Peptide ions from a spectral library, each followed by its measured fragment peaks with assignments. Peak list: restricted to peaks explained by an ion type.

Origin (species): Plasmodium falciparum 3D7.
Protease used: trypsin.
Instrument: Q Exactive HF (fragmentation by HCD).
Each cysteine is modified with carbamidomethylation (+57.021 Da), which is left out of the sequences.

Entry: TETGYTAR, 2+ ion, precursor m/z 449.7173
74.061 ... 53 = a1
84.045 ... 22 = E-H2O immonium
102.056 ... 19 = E immonium
112.087 ... 11 = R-NH3 immonium
131.081 ... 4 = internal-TG-CO
136.076 ... 44 = Y immonium
141.066 ... 6 = internal-TG-H2O
145.097 ... 5 = internal-TA-CO
158.093 ... 14 = y1-NH3
159.077 ... 13 = internal-TG
173.092 ... 7 = internal-TA
175.119 ... 46 = y1
203.103 ... 100 = a2
213.087 ... 6 = b2-H2O
229.131 ... 9 = y2-NH3
231.098 ... 34 = b2
246.157 ... 11 = y2
265.119 ... 4 = internal-YT
304.130 ... 5 = internal-TGY-H2O
322.140 ... 6 = internal-TGY
330.178 ... 11 = y3-NH3
347.205 ... 20 = y3
423.189 ... 5 = internal-TGYT
510.270 ... 14 = y4
567.290 ... 32 = y5
651.313 ... 4 = y6-NH3
668.338 ... 60 = y6
Probability: 0.99

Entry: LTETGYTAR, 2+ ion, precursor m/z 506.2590
74.061 ... 9 = T immonium
84.045 ... 12 = E-H2O immonium
86.097 ... 100 = L/I immonium
102.055 ... 13 = E immonium
112.087 ... 4 = R-NH3 immonium
136.076 ... 36 = Y immonium
158.093 ... 5 = y1-NH3
173.092 ... 3 = internal-TA
175.119 ... 20 = y1
187.144 ... 22 = a2
197.129 ... 18 = b2-H2O
203.103 ... 10 = internal-TE-CO
213.087 ... 7 = internal-TE-H2O
215.139 ... 9 = b2
229.131 ... 3 = y2-NH3
231.097 ... 7 = internal-TE
246.157 ... 5 = y2
304.130 ... 3 = internal-TGY-H2O
322.139 ... 4 = internal-TGY
330.177 ... 5 = y3-NH3
347.204 ... 10 = y3
510.266 ... 5 = y4
567.287 ... 18 = y5
668.336 ... 28 = y6
779.368 ... 5 = y7-H2O
797.379 ... 23 = y7
880.422 ... 4 = y8-H2O
898.428 ... 14 = y8
Probability: 0.99

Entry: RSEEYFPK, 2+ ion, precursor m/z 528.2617
84.045 ... 25 = E-H2O immonium
84.081 ... 100 = K-NH3 immonium
101.108 ... 10 = K immonium
102.056 ... 25 = E immonium
112.087 ... 9 = R-NH3 immonium
120.081 ... 69 = F immonium
129.102 ... 89 = y1-H2O
130.086 ... 36 = y1-NH3
136.076 ... 53 = Y immonium
147.113 ... 77 = y1
226.156 ... 17 = y2-H2O
244.166 ... 53 = y2
502.226 ... 38 = b4
637.292 ... 11 = a5
665.288 ... 35 = b5
784.364 ... 54 = a6
812.359 ... 17 = b6
Probability: 0.95